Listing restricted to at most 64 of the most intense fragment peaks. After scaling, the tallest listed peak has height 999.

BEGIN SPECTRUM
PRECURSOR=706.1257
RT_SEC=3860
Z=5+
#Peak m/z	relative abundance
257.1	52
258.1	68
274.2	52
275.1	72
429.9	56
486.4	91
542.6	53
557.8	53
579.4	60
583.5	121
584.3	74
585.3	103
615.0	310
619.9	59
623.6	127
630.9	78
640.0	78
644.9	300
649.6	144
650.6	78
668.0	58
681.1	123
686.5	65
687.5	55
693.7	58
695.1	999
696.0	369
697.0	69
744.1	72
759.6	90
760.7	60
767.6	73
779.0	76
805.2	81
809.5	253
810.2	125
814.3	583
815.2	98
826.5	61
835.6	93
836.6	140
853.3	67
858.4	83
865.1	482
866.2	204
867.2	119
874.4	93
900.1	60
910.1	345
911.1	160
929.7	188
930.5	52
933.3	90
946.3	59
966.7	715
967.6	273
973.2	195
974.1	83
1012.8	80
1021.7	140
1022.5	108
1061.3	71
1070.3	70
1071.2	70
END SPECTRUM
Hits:
1. KLGYTTGHIWAC[+57.0215]PPSEGDDYIFHC[+57.0215]HPPDQK [99%]
Theoretical neutral mass: 3525.5870 Da
Precursor mass error: +1.4 ppm
Cleavages seen: 14 of 29
Source protein: Histone acetyltransferase p300 (EP300, Q09472)
Residues: 1427-1456
Taxon: Homo sapiens
Peak assignments: y(2) at 275.1 | y(9)^2 at 583.5 | y(10)^2 at 640.0 | y(12)^2 at 779.0 | y(13)^2 at 836.6 | y(14)^2 at 865.1 | y(15)^2 at 929.7 | y(16)^2 at 973.2 | y(17)^2 at 1021.7 | b(8) at 858.4 | b(8)^2 at 429.9 | b(9)^2 at 486.4 | b(10)^2 at 579.4 | b(11)^2 at 615.0 | b(12)^2 at 695.1 | b(15)^2 at 835.6 | b(16)^2 at 900.1 | y(2)-18 at 257.1 | y(2)-17 at 258.1

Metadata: Digest: trypsin. MS/MS on LTQ Orbitrap Elite, fragmentation by CID. Expect fragment mass errors of up to 0.5 m/z.